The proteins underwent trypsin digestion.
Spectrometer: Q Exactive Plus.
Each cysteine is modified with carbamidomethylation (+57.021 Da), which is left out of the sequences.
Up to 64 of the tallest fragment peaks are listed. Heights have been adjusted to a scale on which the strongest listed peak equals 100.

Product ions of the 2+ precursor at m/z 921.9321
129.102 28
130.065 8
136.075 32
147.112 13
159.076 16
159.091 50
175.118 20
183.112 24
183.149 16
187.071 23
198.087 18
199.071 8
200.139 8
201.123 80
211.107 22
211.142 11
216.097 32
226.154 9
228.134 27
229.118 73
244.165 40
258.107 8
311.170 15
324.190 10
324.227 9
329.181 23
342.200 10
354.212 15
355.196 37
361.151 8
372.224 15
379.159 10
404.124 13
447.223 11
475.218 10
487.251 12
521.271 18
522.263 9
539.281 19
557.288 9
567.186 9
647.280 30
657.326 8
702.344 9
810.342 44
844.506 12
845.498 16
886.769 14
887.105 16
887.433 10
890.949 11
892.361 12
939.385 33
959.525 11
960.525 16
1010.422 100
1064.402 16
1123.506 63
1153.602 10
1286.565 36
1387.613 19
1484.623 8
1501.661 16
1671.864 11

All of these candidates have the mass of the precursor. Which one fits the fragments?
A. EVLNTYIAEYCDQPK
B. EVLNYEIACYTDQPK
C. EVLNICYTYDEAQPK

Candidate A.

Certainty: 99%
Identified fragments:
y1 147.11
y2 244.17
y3 372.22
y4 487.25
y5 647.28
y6 810.34
y7 939.39
y8 1010.42
y9 1123.51
y10 1286.57
y11 1387.61
y12 1501.66
b2 229.12
b3 342.20
b5 557.29
y1-H2O 129.10
y2-H2O 226.15
y3-H2O 354.21
y3-NH3 355.20
y12-NH3 1484.62
b2-H2O 211.11
b3-H2O 324.19
b5-H2O 539.28
b6-H2O 702.34
a2 201.12
internal-NT-H2O 198.09
internal-LN-CO 200.14
internal-NT 216.10
internal-LN 228.13
internal-LNT-H2O 311.17
internal-LNT 329.18
internal-NTY-H2O 361.15
internal-NTY 379.16
internal-CDQ 404.12
internal-YCDQ 567.19
Y immonium 136.08